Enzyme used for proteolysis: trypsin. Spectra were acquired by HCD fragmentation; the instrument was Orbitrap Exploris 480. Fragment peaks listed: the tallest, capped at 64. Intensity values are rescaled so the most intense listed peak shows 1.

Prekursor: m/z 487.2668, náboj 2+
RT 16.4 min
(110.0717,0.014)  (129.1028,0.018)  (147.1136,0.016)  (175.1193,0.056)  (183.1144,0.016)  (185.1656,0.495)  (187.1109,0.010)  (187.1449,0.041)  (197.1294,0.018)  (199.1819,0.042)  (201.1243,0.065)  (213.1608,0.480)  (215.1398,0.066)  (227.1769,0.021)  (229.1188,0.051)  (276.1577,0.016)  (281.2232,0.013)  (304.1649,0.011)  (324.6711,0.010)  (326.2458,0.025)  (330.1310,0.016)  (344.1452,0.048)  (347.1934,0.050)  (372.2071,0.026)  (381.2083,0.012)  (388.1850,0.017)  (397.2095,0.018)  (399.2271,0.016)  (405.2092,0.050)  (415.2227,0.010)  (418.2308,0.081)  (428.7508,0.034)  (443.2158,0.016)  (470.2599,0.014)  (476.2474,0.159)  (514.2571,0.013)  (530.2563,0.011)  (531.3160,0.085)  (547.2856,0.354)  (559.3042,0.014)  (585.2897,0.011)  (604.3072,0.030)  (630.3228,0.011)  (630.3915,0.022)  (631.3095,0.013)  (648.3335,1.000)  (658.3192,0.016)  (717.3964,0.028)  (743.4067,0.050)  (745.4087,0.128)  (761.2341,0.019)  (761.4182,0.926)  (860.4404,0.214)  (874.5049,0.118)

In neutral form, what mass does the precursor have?
Taking the proton mass 1.00728 off the m/z and then multiplying by 2 gives 972.519 Da.

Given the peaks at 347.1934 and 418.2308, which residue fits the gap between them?
The spacing of 71.0374 matches alanine (A), whose residue mass is 71.0371.

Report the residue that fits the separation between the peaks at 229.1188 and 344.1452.
The match is aspartate (D): gap 115.0264, residue mass 115.0269.

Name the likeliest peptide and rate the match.
IDDVIAAEK
Posterior probability: 99%

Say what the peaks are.
- y1-H2O, 129.1028
- y1, 147.1136
- a2, 201.1243
- b2, 229.1188
- y2, 276.1577
- b3, 344.1452
- y3, 347.1934
- a4, 415.2227
- y4, 418.2308
- b4, 443.2158
- y5, 531.3160
- y6, 630.3915
- y7, 745.4087
- y8, 860.4404
Looks chimeric with: VLITAATER/2 at m/z 487.29, with y1 175.1193, b2 213.1608, y2 304.1649, b3 326.2458, y3 405.2092, y4 476.2474, y5 547.2856, y6 648.3335, y7 761.4182, y8 874.5049